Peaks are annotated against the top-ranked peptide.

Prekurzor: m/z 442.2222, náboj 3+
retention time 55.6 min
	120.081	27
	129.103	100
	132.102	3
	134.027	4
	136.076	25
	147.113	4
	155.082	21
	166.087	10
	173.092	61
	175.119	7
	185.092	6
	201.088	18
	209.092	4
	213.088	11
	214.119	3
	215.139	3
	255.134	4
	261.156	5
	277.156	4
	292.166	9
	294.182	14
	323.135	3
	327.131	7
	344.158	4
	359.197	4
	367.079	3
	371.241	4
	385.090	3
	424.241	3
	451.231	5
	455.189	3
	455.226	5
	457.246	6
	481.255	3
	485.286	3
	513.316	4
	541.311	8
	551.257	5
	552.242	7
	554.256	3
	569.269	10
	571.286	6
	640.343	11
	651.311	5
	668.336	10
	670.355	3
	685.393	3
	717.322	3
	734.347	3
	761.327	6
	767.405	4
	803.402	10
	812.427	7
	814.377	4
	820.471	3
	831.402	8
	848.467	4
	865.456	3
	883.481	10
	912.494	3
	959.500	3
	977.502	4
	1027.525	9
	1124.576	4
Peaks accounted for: 120.08 F immonium, 136.08 Y immonium, 166.09 y1, 173.09 a2, 201.09 b2, 277.16 y2-NH3, 294.18 y2, 327.13 int. PDN, 455.23 int. PDNK, 457.25 y3, 569.27 int. PDNKN, 571.29 b10-H2O 2+, 668.34 int. PDNKNV, 670.36 y5, 912.49 y7, 1027.53 y8, 1124.58 y9
Putative peptide: AEPDNKNVYKF [98%]
Modifications: none | Formula: C60H89N15O19 | Calculated monoisotopic mass: 1323.6459 Da | Error: -0.9 ppm | Protein: Dolichyl-diphosphooligosaccharide--protein glycosyltransferase subunit 2 (RPN2, P04844) | Residues: 451-461 | Residues the ladder does not order: A1-E2, N5-K6, N7-V8

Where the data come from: Taxonomy: Homo sapiens. The sample: material: lung tumor tissue; clinical group: non-small cell lung carcinoma; extract: MHC class I immunoprecipitation (W6/32), eluted peptides. Note that the peptides were measured with no protease digestion. MS/MS acquired on orbitrap.